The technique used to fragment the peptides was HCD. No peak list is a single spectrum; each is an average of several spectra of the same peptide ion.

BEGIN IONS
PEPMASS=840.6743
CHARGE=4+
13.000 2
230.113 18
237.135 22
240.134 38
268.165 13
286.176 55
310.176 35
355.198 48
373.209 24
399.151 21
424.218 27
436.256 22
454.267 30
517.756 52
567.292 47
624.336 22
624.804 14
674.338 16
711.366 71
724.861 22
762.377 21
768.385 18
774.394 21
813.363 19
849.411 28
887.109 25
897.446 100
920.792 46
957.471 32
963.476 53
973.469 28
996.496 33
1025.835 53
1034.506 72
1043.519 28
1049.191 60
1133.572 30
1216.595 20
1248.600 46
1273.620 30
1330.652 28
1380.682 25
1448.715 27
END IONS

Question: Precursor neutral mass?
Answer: That works out to 3358.668 Da: (m/z − 1.00728) × 4.

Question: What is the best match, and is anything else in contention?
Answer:
1) TLASVQTLDESRLPEGDVTVDVHWSSLNYK (secure)

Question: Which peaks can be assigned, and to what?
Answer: 310.18 (y2), 424.22 (y3), 624.34 (y5), 711.37 (y6), 897.45 (y7), 1034.51 (y8), 517.76 (y8 2+), 1133.57 (y9), 567.29 (y9 2+), 1248.60 (y10), 624.80 (y10 2+), 674.34 (y11 2+), 1448.72 (y12), 724.86 (y12 2+), 774.39 (y13 2+), 973.47 (y17 2+), 1273.62 (y22 2+), 887.11 (y23 3+), 1380.68 (y24 2+), 920.79 (y24 3+), 963.48 (y25 3+), 996.50 (y26 3+), 1049.19 (y28 3+), 286.18 (b3), 373.21 (b4), 1330.65 (y11-NH3), 268.17 (b3-H2O), 355.20 (b4-H2O), 454.27 (b5-H2O), 230.11 (internal QT), 237.14 (internal VH), 399.15 (internal PEGD)

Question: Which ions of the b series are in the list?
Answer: b3 and b4.